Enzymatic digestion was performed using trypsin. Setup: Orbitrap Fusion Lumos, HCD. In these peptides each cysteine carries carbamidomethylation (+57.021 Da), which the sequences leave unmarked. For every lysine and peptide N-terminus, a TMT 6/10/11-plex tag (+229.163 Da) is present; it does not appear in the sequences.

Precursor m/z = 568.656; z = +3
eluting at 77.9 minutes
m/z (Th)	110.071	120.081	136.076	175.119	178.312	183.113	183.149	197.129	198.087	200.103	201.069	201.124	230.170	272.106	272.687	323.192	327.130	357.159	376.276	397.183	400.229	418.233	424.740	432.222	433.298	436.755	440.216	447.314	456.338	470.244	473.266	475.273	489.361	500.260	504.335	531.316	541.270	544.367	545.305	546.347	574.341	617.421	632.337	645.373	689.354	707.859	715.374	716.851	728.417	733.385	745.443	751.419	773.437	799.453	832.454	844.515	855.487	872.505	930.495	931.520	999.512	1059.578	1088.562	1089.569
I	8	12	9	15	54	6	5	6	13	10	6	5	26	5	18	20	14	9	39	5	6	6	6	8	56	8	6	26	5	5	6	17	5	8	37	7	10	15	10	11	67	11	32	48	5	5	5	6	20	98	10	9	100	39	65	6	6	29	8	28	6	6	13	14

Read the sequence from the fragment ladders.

The neutral mass calculated from the precursor m/z 568.656 and charge 3+ is 1702.946 Da.

From the C-terminus, the y series, with water plus one proton (19.018) as its origin:
y1 175.119: +156.101 = R
y3 432.222: +257.103 = a mass that would fit A + W, or C(+57.02) + P, or E + Q
y4 545.305: +113.083 = L/I
y5 632.337: +87.032 = S
y6 733.385: +101.048 = T
y7 832.454: +99.069 = V
y8 931.520: +99.066 = V
y9 1059.578: +128.058 = Q
From the last y ion to the whole peptide (MH+): 644.38 = an unread stretch

Here is the b series, read from the N-terminus and starting from a proton (1.007):
b? 475.273: +474.266 = a mass that would fit M + N, after taking off the terminal +229.16
b? 574.341: +99.068 = V
b? 645.373: +71.032 = A
b? 773.437: +128.064 = Q
b? 872.505: +99.068 = V

The steps fix <gap 474.266>VAQVVTSL<gap 257.103>R, where a mass stands for residues that they leave open. Read L as L or I.

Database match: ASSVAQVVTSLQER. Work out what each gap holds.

474.266 Da is [+229.1629]-ASS, whose residues add up to 474.264.
257.103 Da is QE, whose residues add up to 257.101.
The peptide's calculated mass is 1702.942 Da.

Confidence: 99%
Annotated peaks: 175.119 = y1 +R, 432.222 = y3 +QE, 545.305 = y4 +L, 632.337 = y5 +S, 733.385 = y6 +T, 832.454 = y7 +V, 931.520 = y8 +V, 1059.578 = y9 +Q, 475.273 = b3 +ASS, 574.341 = b4 +V, 645.373 = b5 +A, 773.437 = b6 +Q, 872.505 = b7 +V, 715.374 = y6-H2O, 546.347 = a4, 745.443 = a6, 844.515 = a7, 183.113 = VT-H2O internal, 200.103 = AQ internal, 201.124 = VT internal, 230.170 = tag ion